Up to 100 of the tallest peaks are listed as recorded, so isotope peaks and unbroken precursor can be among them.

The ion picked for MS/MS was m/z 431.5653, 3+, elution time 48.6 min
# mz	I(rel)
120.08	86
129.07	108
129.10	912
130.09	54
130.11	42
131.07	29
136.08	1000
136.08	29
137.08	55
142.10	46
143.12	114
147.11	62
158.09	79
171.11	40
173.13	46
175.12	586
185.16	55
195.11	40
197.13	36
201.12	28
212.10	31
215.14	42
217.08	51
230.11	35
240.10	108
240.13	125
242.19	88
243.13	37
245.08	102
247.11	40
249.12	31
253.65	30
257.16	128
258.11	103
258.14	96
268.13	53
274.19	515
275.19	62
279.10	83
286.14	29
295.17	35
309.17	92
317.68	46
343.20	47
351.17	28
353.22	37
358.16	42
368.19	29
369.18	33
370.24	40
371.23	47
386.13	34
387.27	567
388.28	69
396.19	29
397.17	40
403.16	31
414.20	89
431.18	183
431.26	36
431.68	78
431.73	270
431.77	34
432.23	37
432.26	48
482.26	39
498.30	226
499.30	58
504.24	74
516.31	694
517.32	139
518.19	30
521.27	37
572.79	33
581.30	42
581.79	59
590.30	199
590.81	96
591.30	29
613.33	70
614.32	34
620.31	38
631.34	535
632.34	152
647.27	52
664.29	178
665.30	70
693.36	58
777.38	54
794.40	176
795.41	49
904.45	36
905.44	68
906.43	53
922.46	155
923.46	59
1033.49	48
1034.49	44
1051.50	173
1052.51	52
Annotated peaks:
  136.08 imm Y
  137.08 imm Y iso1
  158.09 y1-NH3
  175.12 y1
  215.14 internal EL-CO
  217.08 internal DE-CO
  230.11 internal EQ-CO
  240.10 internal EQ-H2O
  240.13 internal KE-H2O
  242.19 b2
  243.13 internal EL
  245.08 internal DE
  257.16 y2-NH3
  258.11 internal EQ
  258.14 internal KE
  274.19 y2
  275.19 y2 iso1
  279.10 internal YD
  353.22 b3-H2O
  358.16 internal DEL
  370.24 y3-NH3
  371.23 b3
  387.27 y3
  388.28 y3 iso1
  482.26 b4-NH3
  498.30 y4-H2O
  516.31 y4
  517.32 y4 iso1
  581.30 y9-H2O++
  581.79 y9-NH3++
  590.30 y9++
  590.81 y9++ iso1
  591.30 y9++ iso2
  613.33 y5-H2O
  614.32 y5-NH3
  631.34 y5
  632.34 y5 iso1
  777.38 b6
  794.40 y6
  795.41 y6 iso1
  904.45 y7-H2O
  905.44 y7-NH3
  922.46 y7
  923.46 y7 iso1
  1033.49 y8-H2O
  1034.49 y8-H2O iso1
  1051.50 y8
  1052.51 y8 iso1
Candidate sequences:
#1 IKEQYDELVR (high, 99%)
Modifications: none; Matched intensity: 66%; Bond coverage: 9 of 9; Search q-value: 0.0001; Observed mass: 1291.674 Da

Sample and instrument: The sample is from Marchantia polymorpha. Digestion enzyme: trypsin. Fragmentation: HCD; instrument: Orbitrap Exploris 480.